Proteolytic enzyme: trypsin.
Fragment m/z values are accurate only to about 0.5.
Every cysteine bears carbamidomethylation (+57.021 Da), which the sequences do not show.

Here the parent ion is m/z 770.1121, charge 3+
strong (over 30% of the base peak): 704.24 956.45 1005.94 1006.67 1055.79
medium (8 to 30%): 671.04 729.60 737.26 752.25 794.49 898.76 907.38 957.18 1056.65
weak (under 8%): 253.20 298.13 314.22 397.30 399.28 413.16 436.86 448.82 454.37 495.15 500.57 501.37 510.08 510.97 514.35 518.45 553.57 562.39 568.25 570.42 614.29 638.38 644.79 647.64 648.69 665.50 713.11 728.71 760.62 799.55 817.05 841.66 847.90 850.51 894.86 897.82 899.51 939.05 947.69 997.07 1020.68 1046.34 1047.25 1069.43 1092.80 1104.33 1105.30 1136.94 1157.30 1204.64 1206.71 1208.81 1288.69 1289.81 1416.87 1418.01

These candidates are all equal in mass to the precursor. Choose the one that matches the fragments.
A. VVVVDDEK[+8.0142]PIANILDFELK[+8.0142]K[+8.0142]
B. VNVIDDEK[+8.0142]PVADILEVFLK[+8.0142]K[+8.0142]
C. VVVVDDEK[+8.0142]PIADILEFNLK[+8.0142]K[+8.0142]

Choice C (VVVVDDEK[+8.0142]PIADILEFNLK[+8.0142]K[+8.0142]).

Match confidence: 99%
Peak identities: b3 at 298.13; y7 2+ at 454.37; y9 2+ at 568.25; b12 2+ at 644.79; y5 at 665.50; y17 3+ at 671.04; y18 3+ at 704.24; y19 3+ at 737.26; y6 at 794.49; y14 2+ at 841.66; y15 2+ at 898.76; y7 at 907.38; y16 2+ at 956.45; y17-H2O 2+ at 997.07; y17 2+ at 1005.94; y8 at 1020.68; y18 2+ at 1055.79; b12 at 1288.69; b12 iso1 at 1289.81; y12 at 1416.87; y12 iso1 at 1418.01